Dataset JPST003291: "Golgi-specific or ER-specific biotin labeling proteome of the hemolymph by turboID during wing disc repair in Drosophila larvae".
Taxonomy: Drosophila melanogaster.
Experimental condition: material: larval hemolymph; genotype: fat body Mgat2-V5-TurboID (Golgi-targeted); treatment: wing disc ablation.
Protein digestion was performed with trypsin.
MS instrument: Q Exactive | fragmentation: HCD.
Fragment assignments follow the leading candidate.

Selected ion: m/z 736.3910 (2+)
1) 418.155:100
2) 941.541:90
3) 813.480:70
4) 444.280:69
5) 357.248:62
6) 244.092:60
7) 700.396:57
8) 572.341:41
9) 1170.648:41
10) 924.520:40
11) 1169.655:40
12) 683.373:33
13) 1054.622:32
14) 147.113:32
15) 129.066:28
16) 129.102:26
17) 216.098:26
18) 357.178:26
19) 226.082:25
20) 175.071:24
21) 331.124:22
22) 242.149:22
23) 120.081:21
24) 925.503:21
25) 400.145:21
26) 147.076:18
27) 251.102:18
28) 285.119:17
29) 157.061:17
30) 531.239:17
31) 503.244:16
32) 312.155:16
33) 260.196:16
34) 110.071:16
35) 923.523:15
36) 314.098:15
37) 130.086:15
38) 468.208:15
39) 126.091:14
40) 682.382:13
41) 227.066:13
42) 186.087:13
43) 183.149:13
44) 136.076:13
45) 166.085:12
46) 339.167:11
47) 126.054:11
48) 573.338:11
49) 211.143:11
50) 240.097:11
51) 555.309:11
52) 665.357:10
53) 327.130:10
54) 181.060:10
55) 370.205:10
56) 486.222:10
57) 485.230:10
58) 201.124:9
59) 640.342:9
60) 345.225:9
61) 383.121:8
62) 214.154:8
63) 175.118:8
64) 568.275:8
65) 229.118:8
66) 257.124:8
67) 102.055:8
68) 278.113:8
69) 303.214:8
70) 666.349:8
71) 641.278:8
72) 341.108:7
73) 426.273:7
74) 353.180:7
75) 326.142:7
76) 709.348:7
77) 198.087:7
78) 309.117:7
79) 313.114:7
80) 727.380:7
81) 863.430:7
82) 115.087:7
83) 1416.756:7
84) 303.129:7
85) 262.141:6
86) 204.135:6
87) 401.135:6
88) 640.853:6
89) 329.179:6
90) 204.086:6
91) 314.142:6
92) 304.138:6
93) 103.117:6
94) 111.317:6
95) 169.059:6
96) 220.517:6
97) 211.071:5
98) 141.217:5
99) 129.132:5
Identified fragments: 418.16 is b_4; 941.54 is y_8; 813.48 is y_7; 444.28 is y_4; 357.25 is y_3; 244.09 is int. QD; 700.40 is y_6; 572.34 is y_5; 924.52 is y_8-NH3; 1169.66 is y_10; 683.37 is y_6-NH3; 1054.62 is y_9; 147.11 is y_1; 129.10 is y_1-H2O; 216.10 is int. SQ; 357.18 is int. QDI; 175.07 is b_2; 331.12 is int. SQD; 242.15 is int. IQ; 400.15 is b_4-H2O; 147.08 is a_2; 285.12 is b_3-H2O; 157.06 is b_2-H2O; 531.24 is b_5; 503.24 is a_5; 260.20 is y_2; 923.52 is y_8-H2O; 130.09 is y_1-NH3; 682.38 is y_6-H2O; 183.15 is int. PL-CO; 211.14 is int. PL; 555.31 is y_5-NH3; 370.21 is int. QIQ; 485.23 is int. QDIQ; 201.12 is int. DI-CO; 214.15 is int. IQ-CO; 229.12 is int. DI; 257.12 is int. QQ; 426.27 is y_4-H2O; 198.09 is int. SQ-H2O; 313.11 is int. SQD-H2O; 727.38 is precursor-H2O(2+); 303.13 is b_3
Possible identities:
#1 SSQDIQIQQSPLK (0.99)
Mods: none
Chemical formula: C62H106N18O23
Error: -0.3 ppm
Protein: Tequila, isoform G (teq, Q9VSU2)
Protein positions: 851-863
Organism: Drosophila melanogaster
Specificity: one end was not made by the enzyme